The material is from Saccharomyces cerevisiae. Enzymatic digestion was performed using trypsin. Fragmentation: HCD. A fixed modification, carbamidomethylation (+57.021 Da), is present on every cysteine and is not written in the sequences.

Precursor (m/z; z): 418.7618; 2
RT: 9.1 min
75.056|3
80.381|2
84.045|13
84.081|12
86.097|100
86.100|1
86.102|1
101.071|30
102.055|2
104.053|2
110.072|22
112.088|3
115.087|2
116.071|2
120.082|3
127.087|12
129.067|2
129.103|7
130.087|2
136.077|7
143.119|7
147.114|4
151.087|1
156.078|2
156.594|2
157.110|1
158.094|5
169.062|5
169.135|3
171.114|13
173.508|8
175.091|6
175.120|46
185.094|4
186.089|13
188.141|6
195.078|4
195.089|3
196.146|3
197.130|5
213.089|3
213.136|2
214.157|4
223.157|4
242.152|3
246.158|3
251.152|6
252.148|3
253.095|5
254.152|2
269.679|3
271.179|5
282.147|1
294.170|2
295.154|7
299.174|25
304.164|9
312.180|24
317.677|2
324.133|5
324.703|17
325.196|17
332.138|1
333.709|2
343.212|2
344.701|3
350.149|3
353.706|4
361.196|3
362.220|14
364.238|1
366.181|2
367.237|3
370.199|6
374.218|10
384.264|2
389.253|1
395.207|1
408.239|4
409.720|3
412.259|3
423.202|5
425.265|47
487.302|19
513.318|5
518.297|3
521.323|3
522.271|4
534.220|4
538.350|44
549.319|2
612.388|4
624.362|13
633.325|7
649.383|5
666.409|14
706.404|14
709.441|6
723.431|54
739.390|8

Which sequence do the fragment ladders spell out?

The precursor is at m/z 418.7618, its charge is 2+, and its neutral mass is 835.509 Da.

y series (read from the C-terminus; start 19.018, water plus a proton):
y1 175.120: +156.102 = R
y2 312.180: +137.060 = H
y3 425.265: +113.085 = L/I
y4 538.350: +113.085 = L/I
y5 666.409: +128.059 = Q
y6 723.431: +57.022 = G
How far from the last y ion to MH+? 113.09 = L/I

b series, reading in from the N-terminus, initial value a proton (1.007):
b2 171.114: +170.107 = a gap, perhaps A + V, or G + L/I
b3 299.174: +128.060 = Q
b4 412.259: +113.085 = L/I
Interval from the last b ion to the full peptide (MH+ less H2O): 406.25 = an unresolved gap

The peptide LGQILHR is the match, with a theoretical mass of 835.503 Da. Telling L from I takes more than these masses.

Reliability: 99%
Annotated peaks: 84.045 -> Imm-Q-NH3 | 86.097 -> Imm-L/I | 101.071 -> Imm-Q | 110.072 -> Imm-H | 112.088 -> Imm-R-NH3 | 143.119 -> a2 | 157.110 -> y1-H2O | 158.094 -> y1-NH3 | 171.114 -> b2 | 175.120 -> y1 | 186.089 -> int(GQ) | 214.157 -> int(QI-CO) | 223.157 -> int(LH-CO) | 242.152 -> int(QI) | 251.152 -> int(LH) | 269.679 -> y4(2+) | 271.179 -> a3 | 282.147 -> b3-NH3 | 294.170 -> y2-H2O | 295.154 -> y2-NH3 | 299.174 -> b3 | 312.180 -> y2 | 325.196 -> y5-NH3(2+) | 333.709 -> y5(2+) | 353.706 -> y6-NH3(2+) | 362.220 -> y6(2+) | 364.238 -> int(ILH) | 384.264 -> a4 | 408.239 -> y3-NH3 | 412.259 -> b4 | 425.265 -> y3 | 521.323 -> y4-NH3 | 538.350 -> y4 | 649.383 -> y5-NH3 | 666.409 -> y5 | 706.404 -> y6-NH3 | 723.431 -> y6